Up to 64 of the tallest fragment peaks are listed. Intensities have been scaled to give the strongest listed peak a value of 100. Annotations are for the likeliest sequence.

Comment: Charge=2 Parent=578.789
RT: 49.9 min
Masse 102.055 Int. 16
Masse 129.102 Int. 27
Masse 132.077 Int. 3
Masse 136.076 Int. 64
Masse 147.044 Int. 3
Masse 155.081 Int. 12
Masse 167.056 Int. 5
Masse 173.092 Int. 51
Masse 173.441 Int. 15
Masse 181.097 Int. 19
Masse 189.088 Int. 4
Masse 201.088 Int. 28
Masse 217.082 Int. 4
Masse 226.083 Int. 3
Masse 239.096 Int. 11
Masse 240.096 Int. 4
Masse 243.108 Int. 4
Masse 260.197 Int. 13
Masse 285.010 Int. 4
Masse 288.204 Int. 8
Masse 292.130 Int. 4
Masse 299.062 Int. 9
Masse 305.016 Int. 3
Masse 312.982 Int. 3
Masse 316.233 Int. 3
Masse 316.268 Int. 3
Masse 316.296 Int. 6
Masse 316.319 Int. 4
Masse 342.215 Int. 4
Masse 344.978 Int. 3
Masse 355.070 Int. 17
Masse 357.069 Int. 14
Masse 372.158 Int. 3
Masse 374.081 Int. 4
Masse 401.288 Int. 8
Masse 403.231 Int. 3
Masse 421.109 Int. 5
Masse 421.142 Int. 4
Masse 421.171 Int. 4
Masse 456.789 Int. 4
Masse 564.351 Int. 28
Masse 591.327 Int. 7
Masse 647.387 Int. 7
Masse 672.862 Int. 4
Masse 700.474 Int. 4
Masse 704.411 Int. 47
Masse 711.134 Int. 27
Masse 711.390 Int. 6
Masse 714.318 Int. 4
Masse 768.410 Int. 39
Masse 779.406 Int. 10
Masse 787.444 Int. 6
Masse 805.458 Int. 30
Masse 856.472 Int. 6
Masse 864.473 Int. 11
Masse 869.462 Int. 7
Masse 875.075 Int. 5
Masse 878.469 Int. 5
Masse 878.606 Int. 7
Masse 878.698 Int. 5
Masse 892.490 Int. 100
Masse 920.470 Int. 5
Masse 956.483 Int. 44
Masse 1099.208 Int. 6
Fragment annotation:
288.204,y2 +RI
401.288,y3 +L
564.351,y4 +Y
711.390,y5 +M(+15.99)
768.410,y6 +G
869.462,y7 +T
956.483,y8 +S
201.088,b2 +AE
647.387,y5-CH4SO
704.411,y6-CH4SO
805.458,y7-CH4SO
892.490,y8-CH4SO
173.092,a2
102.055,Imm-E
136.076,Imm-Y
Putative peptide: AESTGM(+15.99)YLRI (prob. 0.99)
Modified residues: oxidation on M6 | Calculated mass: 1155.5594 Da | Intensity explained: 59% | Bond coverage: 7 of 9 | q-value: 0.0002 | From protein: Zinc finger CCHC domain-containing protein 8 (ZCCHC8, Q6NZY4) | Protein positions: 679-688 | Species: Homo sapiens | Precursor neutral mass: 1155.563 Da | Order not fixed by the main ion series: A1-E2, R9-I10

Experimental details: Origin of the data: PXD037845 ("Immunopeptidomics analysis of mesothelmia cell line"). Organism of origin: Homo sapiens. Protease treatment was omitted before the peptides were measured. Note that the instrument was Orbitrap Fusion.